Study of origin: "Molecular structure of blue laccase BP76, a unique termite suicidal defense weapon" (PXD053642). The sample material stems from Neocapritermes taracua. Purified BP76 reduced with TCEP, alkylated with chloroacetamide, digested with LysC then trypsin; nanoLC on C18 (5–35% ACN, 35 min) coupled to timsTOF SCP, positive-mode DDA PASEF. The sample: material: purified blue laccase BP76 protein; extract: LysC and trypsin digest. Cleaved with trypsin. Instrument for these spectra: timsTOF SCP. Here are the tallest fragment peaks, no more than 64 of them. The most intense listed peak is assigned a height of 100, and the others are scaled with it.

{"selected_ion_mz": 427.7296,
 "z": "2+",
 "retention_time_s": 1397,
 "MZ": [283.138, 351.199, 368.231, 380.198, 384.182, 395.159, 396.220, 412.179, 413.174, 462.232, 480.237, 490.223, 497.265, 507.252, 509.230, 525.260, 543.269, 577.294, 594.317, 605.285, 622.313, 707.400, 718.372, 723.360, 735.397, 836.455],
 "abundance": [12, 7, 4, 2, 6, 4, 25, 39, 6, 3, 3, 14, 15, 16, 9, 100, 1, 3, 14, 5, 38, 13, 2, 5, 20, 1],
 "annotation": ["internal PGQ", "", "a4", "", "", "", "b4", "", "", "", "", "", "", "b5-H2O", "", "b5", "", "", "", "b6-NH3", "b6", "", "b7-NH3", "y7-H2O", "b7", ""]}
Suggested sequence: LPGQEPIT, fair, 80%
Neutral mass: 853.445 Da